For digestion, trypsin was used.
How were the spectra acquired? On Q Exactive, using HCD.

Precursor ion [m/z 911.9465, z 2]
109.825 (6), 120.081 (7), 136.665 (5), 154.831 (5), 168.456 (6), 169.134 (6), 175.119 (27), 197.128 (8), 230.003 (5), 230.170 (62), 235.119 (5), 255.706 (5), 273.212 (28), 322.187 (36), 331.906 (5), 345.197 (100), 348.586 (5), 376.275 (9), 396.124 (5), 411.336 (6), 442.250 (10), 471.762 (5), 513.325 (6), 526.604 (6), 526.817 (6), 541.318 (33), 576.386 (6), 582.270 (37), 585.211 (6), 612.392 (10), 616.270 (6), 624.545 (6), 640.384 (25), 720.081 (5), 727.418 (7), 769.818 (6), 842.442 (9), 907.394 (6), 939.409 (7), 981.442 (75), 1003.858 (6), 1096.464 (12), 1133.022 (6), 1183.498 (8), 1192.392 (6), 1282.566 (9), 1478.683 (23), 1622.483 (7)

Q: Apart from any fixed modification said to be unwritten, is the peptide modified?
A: Yes, it has a TMT 6/10/11-plex tag on the N-terminus and deamidation on N6.

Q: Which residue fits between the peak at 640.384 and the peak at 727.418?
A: The gap equals 87.034 and corresponds to serine (S), which has a residue mass of 87.032.

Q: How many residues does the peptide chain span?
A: A total of 14 residues.

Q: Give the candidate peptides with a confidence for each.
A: (+229.16)-DPVVSN(+0.98)GNLDMEFR
Reliability: very strong

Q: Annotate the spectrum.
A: imm F at 120.08 | internal PV-CO at 169.13 | y1 at 175.12 | internal PV at 197.13 | whole tag at 230.17 | y2 at 322.19 | b1 at 345.20 | b2 at 442.25 | a3 at 513.33 | b3 at 541.32 | y4 at 582.27 | a4 at 612.39 | b4 at 640.38 | b5 at 727.42 | b6 at 842.44 | y7-NH3 at 907.39 | y8 at 981.44 | y9 at 1096.46 | y10 at 1183.50 | y11 at 1282.57 | y13 at 1478.68

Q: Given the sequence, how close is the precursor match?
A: The m/z should be 911.9458 in theory, so the error is +0.8 ppm.

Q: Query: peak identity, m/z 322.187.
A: m/z 322.187 is labelled y2, which refers to the last 2 residues (FR), charge 1+.